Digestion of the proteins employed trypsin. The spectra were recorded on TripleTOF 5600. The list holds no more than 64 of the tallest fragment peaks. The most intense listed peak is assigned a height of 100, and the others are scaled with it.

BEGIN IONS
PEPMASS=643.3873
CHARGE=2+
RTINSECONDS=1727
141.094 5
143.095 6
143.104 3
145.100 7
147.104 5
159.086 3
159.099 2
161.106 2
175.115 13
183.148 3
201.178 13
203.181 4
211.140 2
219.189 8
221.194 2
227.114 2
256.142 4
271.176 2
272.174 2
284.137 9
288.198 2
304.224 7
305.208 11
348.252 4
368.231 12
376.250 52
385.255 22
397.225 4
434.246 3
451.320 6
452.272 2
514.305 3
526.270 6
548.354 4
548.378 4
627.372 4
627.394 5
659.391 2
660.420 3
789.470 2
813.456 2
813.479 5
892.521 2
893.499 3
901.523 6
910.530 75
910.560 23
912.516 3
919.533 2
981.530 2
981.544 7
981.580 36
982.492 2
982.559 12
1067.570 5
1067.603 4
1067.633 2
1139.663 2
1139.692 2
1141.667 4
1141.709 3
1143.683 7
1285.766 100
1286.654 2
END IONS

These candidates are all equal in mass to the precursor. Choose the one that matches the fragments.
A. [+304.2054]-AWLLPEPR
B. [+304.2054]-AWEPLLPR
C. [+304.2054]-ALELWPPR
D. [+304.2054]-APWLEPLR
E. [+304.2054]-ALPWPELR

D

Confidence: 99%
Assigned peaks: 271.18 [y2-NH3+] | 288.20 [y2+] | 348.25 [a1+] | 368.23 [y3-NH3+] | 376.25 [b1+] | 385.26 [y3+] | 397.23 [internal PWL] | 514.31 [y4+] | 526.27 [internal PWLE] | 627.37 [y5+] | 659.39 [b3+] | 813.46 [y6+] | 892.52 [y7-H2O+] | 893.50 [y7-NH3+] | 901.52 [b5+] | 910.53 [y7+]